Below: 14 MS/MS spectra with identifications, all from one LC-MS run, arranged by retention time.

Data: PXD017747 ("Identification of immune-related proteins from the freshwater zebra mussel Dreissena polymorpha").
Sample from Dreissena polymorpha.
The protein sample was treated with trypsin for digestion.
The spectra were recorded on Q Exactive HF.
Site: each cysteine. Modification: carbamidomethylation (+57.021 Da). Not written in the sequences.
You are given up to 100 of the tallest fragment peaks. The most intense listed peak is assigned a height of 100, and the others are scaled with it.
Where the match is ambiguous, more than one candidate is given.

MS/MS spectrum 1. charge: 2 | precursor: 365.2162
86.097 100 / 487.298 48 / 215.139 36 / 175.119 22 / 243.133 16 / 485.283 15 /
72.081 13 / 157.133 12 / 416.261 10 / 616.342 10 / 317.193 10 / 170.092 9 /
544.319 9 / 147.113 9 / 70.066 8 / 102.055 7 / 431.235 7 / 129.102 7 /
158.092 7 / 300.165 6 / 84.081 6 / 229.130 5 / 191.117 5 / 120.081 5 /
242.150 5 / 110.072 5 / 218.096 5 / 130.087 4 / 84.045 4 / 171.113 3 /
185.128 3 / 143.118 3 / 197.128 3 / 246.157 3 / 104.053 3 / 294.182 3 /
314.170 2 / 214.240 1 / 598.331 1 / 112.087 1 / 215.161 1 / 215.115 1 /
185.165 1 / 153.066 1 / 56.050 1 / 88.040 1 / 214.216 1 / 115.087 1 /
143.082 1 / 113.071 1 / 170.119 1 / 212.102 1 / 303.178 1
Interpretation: LEAVAAR, probability 0.99
Neutral mass: 728.418 Da; Order taken from the database: none
Interpreted peaks: y1 at 175.119; y2 at 246.157; y3 at 317.193; y4 at 416.261; y5 at 487.298; y6 at 616.342; b2 at 243.133; b3 at 314.170; y1-NH3 at 158.092; y2-NH3 at 229.130; y3-NH3 at 300.165; y6-H2O at 598.331; a2 at 215.139; AA-CO internal at 115.087; AA internal at 143.082; AV-CO internal at 143.118; AV internal at 171.113; AVA internal at 242.150; immonium V at 72.081; immonium E-H2O at 84.045; immonium L/I at 86.097; immonium E at 102.055; immonium R-NH3 at 112.087

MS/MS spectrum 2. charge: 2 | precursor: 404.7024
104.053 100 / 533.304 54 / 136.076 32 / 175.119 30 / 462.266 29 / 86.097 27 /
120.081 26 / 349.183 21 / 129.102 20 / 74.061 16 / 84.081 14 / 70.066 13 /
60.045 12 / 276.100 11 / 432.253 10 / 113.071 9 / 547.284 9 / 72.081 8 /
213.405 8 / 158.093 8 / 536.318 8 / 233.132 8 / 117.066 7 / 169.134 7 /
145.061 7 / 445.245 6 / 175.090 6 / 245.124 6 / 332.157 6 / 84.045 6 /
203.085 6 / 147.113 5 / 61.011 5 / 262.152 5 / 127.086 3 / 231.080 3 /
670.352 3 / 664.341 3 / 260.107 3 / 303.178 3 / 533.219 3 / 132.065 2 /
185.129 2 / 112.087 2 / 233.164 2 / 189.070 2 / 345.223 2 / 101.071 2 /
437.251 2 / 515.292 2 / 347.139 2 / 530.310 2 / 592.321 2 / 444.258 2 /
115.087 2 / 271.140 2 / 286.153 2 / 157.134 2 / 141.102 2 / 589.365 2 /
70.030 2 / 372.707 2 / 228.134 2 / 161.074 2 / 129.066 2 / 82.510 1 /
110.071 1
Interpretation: SGMALSSR, probability 0.99
Neutral mass: 807.390 Da; Order taken from the database: S1-G2
Interpreted peaks: y1 at 175.119; y2 at 262.152; y3 at 349.183; y4 at 462.266; y5 at 533.304; y6 at 664.341; b2 at 145.061; b3 at 276.100; b4 at 347.139; y1-NH3 at 158.093; y2-NH3 at 245.124; y3-NH3 at 332.157; y4-H2O at 444.258; y4-NH3 at 445.245; y5-H2O at 515.292; a1 at 60.045; a2 at 117.066; AL-CO internal at 157.134; GM-CO internal at 161.074; MA-CO internal at 175.090; AL internal at 185.129; GM internal at 189.070; MA internal at 203.085; GMA internal at 260.107; immonium L/I at 86.097; immonium M at 104.053; immonium R-NH3 at 112.087

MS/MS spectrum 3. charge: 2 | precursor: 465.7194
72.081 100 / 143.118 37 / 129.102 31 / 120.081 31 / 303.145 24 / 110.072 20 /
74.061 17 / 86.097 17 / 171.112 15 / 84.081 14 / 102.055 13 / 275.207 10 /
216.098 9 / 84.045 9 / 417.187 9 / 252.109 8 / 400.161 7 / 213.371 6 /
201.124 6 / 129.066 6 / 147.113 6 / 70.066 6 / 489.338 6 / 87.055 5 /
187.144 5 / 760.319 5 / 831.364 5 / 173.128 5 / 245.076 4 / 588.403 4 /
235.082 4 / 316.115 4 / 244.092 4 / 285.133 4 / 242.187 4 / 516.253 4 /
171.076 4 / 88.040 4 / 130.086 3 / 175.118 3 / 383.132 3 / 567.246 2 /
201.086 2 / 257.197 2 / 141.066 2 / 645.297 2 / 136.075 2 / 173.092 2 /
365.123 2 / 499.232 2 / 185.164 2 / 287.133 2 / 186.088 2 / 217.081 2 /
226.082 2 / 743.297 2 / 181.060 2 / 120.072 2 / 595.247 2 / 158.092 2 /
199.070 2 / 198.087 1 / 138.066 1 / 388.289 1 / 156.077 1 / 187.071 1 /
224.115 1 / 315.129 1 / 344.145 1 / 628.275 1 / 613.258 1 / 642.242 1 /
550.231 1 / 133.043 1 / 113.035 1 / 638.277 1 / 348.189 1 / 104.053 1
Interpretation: VADEVNHF, probability 0.99
Neutral mass: 929.424 Da; Order taken from the database: H7-F8
Interpreted peaks: y2 at 303.145; y3 at 417.187; y4 at 516.253; y5 at 645.297; y6 at 760.319; y7 at 831.364; b2 at 171.112; y2-H2O at 285.133; y3-NH3 at 400.161; y4-NH3 at 499.232; y5-NH3 at 628.275; y6-NH3 at 743.297; a2 at 143.118; AD internal at 187.071; DE-CO internal at 217.081; NH-CO internal at 224.115; DE internal at 245.076; NH internal at 252.109; ADE internal at 316.115; DEV internal at 344.145; immonium V at 72.081; immonium E-H2O at 84.045; immonium N at 87.055; immonium D at 88.040; immonium E at 102.055; immonium H at 110.072; immonium F at 120.081
Probably co-isolated: TNAENEFVTIKK [z=3] - y1 at 147.113; b2 at 216.098; y2 at 275.207; b3 at 287.133; y3 at 388.289; y4 at 489.338; y5 at 588.403

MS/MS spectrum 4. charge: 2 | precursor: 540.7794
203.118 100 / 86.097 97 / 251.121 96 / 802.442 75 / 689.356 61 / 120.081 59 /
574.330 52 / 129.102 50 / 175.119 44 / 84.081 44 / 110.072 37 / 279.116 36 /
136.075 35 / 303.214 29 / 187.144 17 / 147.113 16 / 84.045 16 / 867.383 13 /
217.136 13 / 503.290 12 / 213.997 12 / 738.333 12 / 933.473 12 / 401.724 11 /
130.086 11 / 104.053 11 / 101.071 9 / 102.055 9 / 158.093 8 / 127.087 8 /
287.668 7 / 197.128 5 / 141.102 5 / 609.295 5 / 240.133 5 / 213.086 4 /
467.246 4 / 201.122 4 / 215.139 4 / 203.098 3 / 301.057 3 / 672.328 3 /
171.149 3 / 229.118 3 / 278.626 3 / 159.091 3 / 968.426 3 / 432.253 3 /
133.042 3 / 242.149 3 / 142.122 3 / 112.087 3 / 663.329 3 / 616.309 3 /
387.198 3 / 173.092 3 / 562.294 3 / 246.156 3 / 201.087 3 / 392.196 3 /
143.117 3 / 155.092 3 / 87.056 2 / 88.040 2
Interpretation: FMLDAAEKR, probability 0.99
Neutral mass: 1079.544 Da; Order taken from the database: none
Interpreted peaks: y1 at 175.119; y2 at 303.214; y3 at 432.253; y4 at 503.290; y5 at 574.330; y5++ at 287.668; y6 at 689.356; y7 at 802.442; y7++ at 401.724; y8 at 933.473; y8++ at 467.246; b2 at 279.116; b3 at 392.196; y1-NH3 at 158.093; y6-NH3 at 672.328; a2 at 251.121; AE-CO internal at 173.092; AE internal at 201.087; LD-CO internal at 201.122; LD internal at 229.118; immonium E-H2O at 84.045; immonium K-NH3 at 84.081; immonium L/I at 86.097; immonium D at 88.040; immonium E at 102.055; immonium M at 104.053; immonium R-NH3 at 112.087; immonium F at 120.081

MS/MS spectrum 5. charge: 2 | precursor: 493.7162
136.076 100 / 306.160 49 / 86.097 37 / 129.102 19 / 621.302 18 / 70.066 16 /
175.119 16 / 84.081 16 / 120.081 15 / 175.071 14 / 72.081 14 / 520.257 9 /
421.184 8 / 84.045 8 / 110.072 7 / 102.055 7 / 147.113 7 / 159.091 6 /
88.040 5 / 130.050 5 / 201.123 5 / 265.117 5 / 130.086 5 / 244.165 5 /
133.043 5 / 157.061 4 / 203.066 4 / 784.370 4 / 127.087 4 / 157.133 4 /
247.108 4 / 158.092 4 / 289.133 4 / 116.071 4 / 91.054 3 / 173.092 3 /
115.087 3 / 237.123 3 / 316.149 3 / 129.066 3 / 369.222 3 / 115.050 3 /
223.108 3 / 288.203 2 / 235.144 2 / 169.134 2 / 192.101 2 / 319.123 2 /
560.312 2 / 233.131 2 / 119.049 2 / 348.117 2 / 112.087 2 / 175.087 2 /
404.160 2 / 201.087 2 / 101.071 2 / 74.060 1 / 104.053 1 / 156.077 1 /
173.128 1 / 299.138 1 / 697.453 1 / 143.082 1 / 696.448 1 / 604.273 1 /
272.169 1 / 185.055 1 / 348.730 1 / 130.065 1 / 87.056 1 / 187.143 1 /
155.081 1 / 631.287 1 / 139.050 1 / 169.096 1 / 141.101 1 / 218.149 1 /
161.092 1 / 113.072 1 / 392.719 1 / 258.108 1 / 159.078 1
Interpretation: DSYTVDMR, probability 0.99
Neutral mass: 985.418 Da; Order taken from the database: D1-S2
Interpreted peaks: y1 at 175.119; y2 at 306.160; y3 at 421.184; y4 at 520.257; y5 at 621.302; y6 at 784.370; b2 at 203.066; y1-NH3 at 158.092; y2-NH3 at 289.133; y3-NH3 at 404.160; y5-NH3 at 604.273; b2-H2O at 185.055; b3-H2O at 348.117; a1 at 88.040; a2 at 175.071; TV-CO internal at 173.128; TV internal at 201.123; YT-CO internal at 237.123; YT-H2O internal at 247.108; YT internal at 265.117; TVD internal at 316.149; immonium V at 72.081; immonium T at 74.060; immonium M at 104.053; immonium R-NH3 at 112.087; immonium Y at 136.076

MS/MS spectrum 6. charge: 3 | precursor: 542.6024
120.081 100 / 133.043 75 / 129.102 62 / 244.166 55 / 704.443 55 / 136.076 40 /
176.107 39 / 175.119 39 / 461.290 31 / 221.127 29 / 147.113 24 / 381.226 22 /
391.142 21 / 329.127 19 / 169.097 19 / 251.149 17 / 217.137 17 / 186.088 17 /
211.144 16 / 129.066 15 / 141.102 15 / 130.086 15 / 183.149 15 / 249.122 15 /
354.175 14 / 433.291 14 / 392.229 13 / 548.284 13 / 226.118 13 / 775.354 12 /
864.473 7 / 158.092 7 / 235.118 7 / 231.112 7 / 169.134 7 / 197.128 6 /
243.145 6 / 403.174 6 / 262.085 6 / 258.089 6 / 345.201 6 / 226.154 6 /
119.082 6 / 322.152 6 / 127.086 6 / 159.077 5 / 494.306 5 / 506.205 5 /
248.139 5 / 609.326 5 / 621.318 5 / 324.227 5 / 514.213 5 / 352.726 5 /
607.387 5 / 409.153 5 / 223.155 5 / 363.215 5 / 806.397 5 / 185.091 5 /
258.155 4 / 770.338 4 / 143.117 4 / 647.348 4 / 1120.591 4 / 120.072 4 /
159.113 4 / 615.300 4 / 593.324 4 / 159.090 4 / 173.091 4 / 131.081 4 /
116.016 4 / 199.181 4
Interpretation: FTCPAGQCPIIHPK, probability 0.99
Neutral mass: 1624.785 Da; Order taken from the database: F1-T2, A5-Q7
Interpreted peaks: y1 at 147.113; y2 at 244.166; y3 at 381.226; y4 at 494.306; y5 at 607.387; y6 at 704.443; y6++ at 352.726; y7 at 864.473; y10 at 1120.591; y11++ at 609.326; b2 at 249.122; b3 at 409.153; b4 at 506.205; y1-H2O at 129.102; y1-NH3 at 130.086; y2-H2O at 226.154; y3-H2O at 363.215; b2-H2O at 231.112; b3-H2O at 391.142; a2 at 221.127; PAG internal at 226.118; PII internal at 324.227; CPA internal at 329.127; PAGQ internal at 354.175; PIIH internal at 461.290; immonium F at 120.081; immonium C(cam) at 133.043

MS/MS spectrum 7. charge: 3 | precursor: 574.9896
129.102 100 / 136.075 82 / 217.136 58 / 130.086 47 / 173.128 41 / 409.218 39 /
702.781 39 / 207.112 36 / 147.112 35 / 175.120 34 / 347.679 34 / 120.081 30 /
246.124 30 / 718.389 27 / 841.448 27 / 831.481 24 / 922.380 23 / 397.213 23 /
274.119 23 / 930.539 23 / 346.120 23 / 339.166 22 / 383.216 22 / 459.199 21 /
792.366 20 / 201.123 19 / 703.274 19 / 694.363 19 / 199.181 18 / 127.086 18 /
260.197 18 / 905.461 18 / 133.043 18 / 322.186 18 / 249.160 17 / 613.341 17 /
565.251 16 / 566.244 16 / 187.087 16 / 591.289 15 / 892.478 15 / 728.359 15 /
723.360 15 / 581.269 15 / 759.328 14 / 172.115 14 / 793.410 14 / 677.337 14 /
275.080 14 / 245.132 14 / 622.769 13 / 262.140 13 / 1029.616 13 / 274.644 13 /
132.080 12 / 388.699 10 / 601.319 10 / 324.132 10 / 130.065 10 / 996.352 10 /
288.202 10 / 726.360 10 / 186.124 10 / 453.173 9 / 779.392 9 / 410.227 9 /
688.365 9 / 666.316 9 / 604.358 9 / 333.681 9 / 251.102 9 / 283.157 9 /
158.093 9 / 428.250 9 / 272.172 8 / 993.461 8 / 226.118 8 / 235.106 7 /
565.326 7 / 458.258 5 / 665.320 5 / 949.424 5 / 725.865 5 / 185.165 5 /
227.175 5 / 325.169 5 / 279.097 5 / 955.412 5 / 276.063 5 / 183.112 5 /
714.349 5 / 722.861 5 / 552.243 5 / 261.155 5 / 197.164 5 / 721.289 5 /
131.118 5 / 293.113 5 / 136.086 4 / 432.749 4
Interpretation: KLADHEVVINCAILK, probability 0.99
Neutral mass: 1721.947 Da; Order taken from the database: K1-D4, C11-I13
Interpreted peaks: y1 at 147.112; y2 at 260.197; y5 at 604.358; y6 at 718.389; y7 at 831.481; y8 at 930.539; y9 at 1029.616; b4 at 428.250; b5++ at 283.157; b6 at 694.363; b6++ at 347.679; b7 at 793.410; b7++ at 397.213; b8 at 892.478; y1-H2O at 129.102; y1-NH3 at 130.086; b5-NH3++ at 274.644; b6-NH3 at 677.337; b6-NH3++ at 339.166; b7-NH3++ at 388.699; ADH internal at 324.132; NCA internal at 346.120; ADHE internal at 453.173; INCA internal at 459.199; immonium C(cam) at 133.043

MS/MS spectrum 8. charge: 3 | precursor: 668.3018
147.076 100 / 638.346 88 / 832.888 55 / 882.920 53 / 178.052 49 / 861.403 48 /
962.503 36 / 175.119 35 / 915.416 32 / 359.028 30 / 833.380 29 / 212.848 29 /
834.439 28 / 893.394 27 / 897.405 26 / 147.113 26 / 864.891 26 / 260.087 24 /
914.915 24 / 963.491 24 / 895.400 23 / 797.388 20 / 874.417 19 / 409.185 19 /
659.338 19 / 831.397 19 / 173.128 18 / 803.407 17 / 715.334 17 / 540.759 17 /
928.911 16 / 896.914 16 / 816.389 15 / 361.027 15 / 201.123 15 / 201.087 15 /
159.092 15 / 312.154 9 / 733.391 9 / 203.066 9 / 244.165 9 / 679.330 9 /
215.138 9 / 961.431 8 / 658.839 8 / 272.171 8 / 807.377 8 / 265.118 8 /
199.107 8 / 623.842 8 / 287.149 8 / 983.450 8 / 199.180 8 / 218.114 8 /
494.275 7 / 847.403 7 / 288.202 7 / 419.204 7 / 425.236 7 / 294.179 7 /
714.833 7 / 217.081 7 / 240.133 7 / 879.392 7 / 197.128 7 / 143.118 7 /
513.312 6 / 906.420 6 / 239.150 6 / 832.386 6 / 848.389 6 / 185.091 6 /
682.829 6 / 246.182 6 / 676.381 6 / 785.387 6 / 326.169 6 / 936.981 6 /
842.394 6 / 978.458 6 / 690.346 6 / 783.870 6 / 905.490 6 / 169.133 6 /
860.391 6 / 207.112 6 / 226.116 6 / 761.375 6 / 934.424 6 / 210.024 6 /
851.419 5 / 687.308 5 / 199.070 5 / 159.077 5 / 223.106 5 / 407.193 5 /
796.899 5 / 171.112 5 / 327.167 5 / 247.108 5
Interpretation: FRDM(+15.99)LSEFTERGQDGAQ, probability 0.99
Neutral mass: 2001.884 Da; Order taken from the database: F1-D3, M4-L5, S6-E7, E10-R11, G12-Q13
Interpreted peaks: y1 at 147.076; y2 at 218.114; y8 at 860.391; y9 at 961.431; b3 at 419.204; b5 at 679.330; b7 at 895.400; b11++ at 714.833; b13++ at 807.377; b14++ at 864.891; b15++ at 893.394; b16++ at 928.911; y2-NH3 at 201.087; b2-NH3 at 287.149; b7-CH4SO at 831.397

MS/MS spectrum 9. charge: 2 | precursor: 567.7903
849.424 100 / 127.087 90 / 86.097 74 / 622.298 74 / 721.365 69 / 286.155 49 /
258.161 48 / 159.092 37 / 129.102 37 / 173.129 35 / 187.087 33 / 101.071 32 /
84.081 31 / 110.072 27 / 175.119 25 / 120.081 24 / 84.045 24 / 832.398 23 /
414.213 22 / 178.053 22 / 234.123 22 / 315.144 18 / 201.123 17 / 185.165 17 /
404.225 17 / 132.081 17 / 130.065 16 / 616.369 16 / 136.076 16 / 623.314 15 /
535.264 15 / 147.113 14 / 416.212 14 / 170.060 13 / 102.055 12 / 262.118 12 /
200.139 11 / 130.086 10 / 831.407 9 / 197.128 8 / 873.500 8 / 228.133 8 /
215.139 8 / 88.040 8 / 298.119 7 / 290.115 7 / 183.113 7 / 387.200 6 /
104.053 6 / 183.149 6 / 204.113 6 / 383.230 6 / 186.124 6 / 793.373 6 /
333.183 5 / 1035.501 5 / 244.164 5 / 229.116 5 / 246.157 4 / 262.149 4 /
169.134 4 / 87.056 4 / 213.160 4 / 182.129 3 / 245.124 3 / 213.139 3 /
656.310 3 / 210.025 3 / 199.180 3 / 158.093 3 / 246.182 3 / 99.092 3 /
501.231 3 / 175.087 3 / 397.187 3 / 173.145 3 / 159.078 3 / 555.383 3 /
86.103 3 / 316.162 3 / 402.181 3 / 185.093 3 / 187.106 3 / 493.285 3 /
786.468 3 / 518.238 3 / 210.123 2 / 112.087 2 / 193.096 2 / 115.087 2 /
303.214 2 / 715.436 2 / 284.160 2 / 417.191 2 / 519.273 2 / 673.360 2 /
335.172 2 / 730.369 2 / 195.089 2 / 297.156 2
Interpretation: VWQVSMAASR, probability 0.99
Neutral mass: 1133.566 Da; Order taken from the database: none
Interpreted peaks: y1 at 175.119; y2 at 262.149; y3 at 333.183; y4 at 404.225; y5 at 535.264; y6 at 622.298; y7 at 721.365; y8 at 849.424; y9 at 1035.501; b2 at 286.155; b3 at 414.213; y1-NH3 at 158.093; y2-NH3 at 245.124; y3-NH3 at 316.162; y4-NH3 at 387.200; y5-NH3 at 518.238; y8-H2O at 831.407; y8-NH3 at 832.398; y8-H2O++ at 416.212; b3-NH3 at 397.187; a2 at 258.161; SMA internal at 290.115; immonium Q-NH3 at 84.045; immonium Q at 101.071; immonium M at 104.053; immonium R-NH3 at 112.087; immonium W at 159.092

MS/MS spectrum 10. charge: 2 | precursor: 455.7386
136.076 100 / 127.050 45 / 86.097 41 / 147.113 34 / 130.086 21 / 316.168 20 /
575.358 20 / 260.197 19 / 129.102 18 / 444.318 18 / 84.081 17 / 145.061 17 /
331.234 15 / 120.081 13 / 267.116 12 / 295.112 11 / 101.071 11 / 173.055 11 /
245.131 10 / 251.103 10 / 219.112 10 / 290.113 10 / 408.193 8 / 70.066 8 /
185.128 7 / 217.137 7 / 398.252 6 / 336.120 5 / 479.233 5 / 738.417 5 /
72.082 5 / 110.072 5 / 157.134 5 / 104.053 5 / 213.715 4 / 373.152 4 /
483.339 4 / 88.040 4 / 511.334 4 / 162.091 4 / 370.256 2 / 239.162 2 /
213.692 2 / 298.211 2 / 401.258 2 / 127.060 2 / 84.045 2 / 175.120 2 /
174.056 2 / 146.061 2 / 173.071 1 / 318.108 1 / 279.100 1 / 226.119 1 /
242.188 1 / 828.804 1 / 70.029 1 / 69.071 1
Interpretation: GDYMLAIK, probability 0.99
Neutral mass: 909.463 Da; Order taken from the database: G1-D2
Interpreted peaks: y1 at 147.113; y2 at 260.197; y3 at 331.234; y4 at 444.318; y5 at 575.358; y6 at 738.417; b2 at 173.055; b3 at 336.120; y1-H2O at 129.102; y1-NH3 at 130.086; y2-H2O at 242.188; b3-H2O at 318.108; a2 at 145.061; LA-CO internal at 157.134; LA internal at 185.128; ML-CO internal at 217.137; ML internal at 245.131; DY-CO internal at 251.103; YM-CO internal at 267.116; DY internal at 279.100; YM internal at 295.112; LAI internal at 298.211; MLA internal at 316.168; YML internal at 408.193; YMLA internal at 479.233; immonium K-NH3 at 84.081; immonium L/I at 86.097; immonium D at 88.040; immonium M at 104.053; immonium Y at 136.076

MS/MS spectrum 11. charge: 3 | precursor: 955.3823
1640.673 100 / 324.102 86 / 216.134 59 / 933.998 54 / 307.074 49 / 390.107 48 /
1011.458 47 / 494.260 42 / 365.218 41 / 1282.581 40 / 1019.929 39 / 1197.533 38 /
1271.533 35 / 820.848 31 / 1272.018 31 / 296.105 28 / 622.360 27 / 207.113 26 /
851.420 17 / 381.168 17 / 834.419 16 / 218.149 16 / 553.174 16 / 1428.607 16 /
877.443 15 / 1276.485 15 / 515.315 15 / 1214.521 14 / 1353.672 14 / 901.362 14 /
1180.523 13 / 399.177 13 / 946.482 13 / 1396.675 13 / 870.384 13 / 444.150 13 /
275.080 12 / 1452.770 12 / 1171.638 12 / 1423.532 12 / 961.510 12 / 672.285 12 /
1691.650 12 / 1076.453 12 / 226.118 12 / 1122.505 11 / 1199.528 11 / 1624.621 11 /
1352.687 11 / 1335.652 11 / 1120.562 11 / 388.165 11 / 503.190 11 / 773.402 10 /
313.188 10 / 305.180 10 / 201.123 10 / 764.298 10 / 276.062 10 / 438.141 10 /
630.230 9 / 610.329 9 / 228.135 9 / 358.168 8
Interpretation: YCNDCINFHPDCAWCNDKEFAK, probability 0.99
Neutral mass: 2863.125 Da; Order taken from the database: Y1-C2, N7-H9, P10-D11, C12-A13, N16-D17, A21-K22
Interpreted peaks: y2 at 218.149; y3 at 365.218; y4 at 494.260; y5 at 622.360; y7 at 851.420; y8 at 1011.458; y9 at 1197.533; y11 at 1428.607; y13 at 1640.673; y13++ at 820.848; y16++ at 1019.929; y17++ at 1076.453; b2 at 324.102; b3 at 438.141; b4 at 553.174; y2-NH3 at 201.123; y9-NH3 at 1180.523; a2 at 296.105; IN internal at 228.135; CN internal at 275.080; CIN internal at 388.165; CND internal at 390.107; NFH internal at 399.177; NDCI internal at 503.190; PDCAW internal at 630.230

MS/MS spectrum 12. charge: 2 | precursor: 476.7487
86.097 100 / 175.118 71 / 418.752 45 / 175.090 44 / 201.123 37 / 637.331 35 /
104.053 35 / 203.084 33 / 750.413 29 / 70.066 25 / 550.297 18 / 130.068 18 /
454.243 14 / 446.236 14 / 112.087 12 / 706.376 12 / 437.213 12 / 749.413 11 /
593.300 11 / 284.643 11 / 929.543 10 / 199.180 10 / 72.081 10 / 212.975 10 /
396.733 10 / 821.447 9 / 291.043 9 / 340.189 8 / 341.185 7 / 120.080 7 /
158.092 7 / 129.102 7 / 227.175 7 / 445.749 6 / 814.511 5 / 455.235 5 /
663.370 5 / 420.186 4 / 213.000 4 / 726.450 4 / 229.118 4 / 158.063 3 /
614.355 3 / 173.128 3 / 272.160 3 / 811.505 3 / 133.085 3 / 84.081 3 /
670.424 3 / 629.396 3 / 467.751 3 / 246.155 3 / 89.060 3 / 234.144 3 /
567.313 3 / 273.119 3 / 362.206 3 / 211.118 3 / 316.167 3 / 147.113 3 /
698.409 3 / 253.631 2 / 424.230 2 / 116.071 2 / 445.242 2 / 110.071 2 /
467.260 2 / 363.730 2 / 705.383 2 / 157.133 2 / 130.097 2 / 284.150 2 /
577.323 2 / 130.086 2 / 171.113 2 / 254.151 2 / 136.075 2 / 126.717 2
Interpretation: MALSIFDR, probability 0.99
Neutral mass: 951.483 Da; Order taken from the database: F6-D7
Interpreted peaks: y1 at 175.118; y3 at 437.213; y4 at 550.297; y5 at 637.331; y6 at 750.413; y7 at 821.447; b2 at 203.084; b3 at 316.167; y1-NH3 at 158.092; y2-NH3 at 273.119; y3-NH3 at 420.186; a2 at 175.090; LS-CO internal at 173.128; LS internal at 201.123; ALS-H2O internal at 254.151; ALS internal at 272.160; immonium L/I at 86.097; immonium M at 104.053; immonium R-NH3 at 112.087; immonium F at 120.080

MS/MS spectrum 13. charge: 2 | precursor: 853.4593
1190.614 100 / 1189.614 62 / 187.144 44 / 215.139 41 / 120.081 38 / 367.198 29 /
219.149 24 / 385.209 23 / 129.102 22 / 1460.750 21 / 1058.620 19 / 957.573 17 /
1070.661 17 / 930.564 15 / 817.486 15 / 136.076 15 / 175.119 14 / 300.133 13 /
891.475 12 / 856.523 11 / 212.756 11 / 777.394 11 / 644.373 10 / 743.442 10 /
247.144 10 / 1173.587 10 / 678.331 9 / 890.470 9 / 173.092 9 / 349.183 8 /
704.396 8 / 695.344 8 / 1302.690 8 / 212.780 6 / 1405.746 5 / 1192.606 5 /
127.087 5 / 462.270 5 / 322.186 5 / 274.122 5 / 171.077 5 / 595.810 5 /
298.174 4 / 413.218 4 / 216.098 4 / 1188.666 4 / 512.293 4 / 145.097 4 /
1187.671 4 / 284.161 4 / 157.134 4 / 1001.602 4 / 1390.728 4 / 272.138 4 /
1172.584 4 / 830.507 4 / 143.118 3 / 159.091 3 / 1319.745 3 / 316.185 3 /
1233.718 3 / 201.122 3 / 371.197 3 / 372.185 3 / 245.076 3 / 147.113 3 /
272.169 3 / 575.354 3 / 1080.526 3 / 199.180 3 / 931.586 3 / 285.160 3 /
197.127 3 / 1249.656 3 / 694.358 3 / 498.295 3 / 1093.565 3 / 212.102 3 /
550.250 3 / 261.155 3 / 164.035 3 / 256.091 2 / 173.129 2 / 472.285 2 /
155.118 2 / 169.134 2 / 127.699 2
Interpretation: TAENGYLTLVTASLPR, probability 0.90
Neutral mass: 1704.904 Da; Order taken from the database: T1-A2, E3-G5, T11-A12, S13-L14
Interpreted peaks: y1 at 175.119; y2 at 272.169; y4 at 472.285; y6 at 644.373; y7 at 743.442; y8 at 856.523; y9 at 957.573; y10 at 1070.661; y11 at 1233.718; b2 at 173.092; a2 at 145.097; immonium Y at 136.076

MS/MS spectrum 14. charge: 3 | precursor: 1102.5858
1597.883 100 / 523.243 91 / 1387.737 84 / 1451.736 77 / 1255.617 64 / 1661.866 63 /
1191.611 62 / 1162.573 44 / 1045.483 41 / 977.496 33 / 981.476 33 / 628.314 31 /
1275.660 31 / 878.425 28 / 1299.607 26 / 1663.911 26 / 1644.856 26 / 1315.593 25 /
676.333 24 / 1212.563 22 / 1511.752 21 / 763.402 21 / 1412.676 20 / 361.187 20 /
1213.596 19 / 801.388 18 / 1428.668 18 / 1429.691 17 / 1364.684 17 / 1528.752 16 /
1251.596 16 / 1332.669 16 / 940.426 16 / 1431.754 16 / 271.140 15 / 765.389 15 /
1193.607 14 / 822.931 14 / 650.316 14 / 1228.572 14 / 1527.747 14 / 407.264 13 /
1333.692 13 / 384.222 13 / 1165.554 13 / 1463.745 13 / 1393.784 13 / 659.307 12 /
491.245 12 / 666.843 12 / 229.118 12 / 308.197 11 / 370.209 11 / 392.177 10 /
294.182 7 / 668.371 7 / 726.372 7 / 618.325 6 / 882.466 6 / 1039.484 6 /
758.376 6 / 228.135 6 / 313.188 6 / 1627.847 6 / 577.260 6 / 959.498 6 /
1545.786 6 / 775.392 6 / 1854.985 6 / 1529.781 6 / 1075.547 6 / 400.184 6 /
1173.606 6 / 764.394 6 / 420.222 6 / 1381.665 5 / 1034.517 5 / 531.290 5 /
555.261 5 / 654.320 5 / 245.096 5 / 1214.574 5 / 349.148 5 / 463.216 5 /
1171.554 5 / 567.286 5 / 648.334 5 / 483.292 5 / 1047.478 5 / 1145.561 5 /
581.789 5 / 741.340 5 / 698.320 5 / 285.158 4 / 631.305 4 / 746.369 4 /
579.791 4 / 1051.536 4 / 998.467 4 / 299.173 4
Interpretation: KYTQEIDVGQIGVNVPIPVPLPM(+15.99)FSFTGSR, probability 0.90
Neutral mass: 3304.736 Da; Order taken from the database: K1-E5, P16-I17, P18-V19, P22-M23, T27-R30
Interpreted peaks: y4 at 420.222; y5 at 567.286; y6 at 654.320; y7 at 801.388; y9 at 1045.483; y9++ at 523.243; y10++ at 579.791; y11 at 1255.617; y11++ at 628.314; y13 at 1451.736; y13++ at 726.372; y15 at 1661.866; b5 at 650.316; b6 at 763.402; b7 at 878.425; b8 at 977.496; b9 at 1034.517; b10 at 1162.573; b10++ at 581.789; b11 at 1275.660; b12 at 1332.669; b12++ at 666.843; b13 at 1431.754; b14 at 1545.786; b15 at 1644.856; b15++ at 822.931; b17 at 1854.985; y9-CH4SO at 981.476; y9-CH4SO++ at 491.245; y11-CH4SO at 1191.611; y13-CH4SO at 1387.737; y15-CH4SO at 1597.883; b6-NH3 at 746.369; b8-H2O at 959.498; b10-NH3 at 1145.561; b14-NH3 at 1528.752; b14-H2O++ at 764.394; b15-NH3 at 1627.847; PM(+15.99) internal at 245.096; GVN internal at 271.140; VGQ internal at 285.158; PVP internal at 294.182; GQI internal at 299.173; PIP internal at 308.197; VNV internal at 313.188; GVNV internal at 370.209; IGVN internal at 384.222; DVGQ internal at 400.184; VPIP internal at 407.264
Probably co-isolated: DLYANVVLSGGTTM(+15.99)FSGIADR [z=2] - b2 at 229.118; b4 at 463.216; y5 at 531.290; b5 at 577.260; y6 at 618.325; b6 at 676.333; y7 at 765.389; y13 at 1315.593; y15 at 1527.747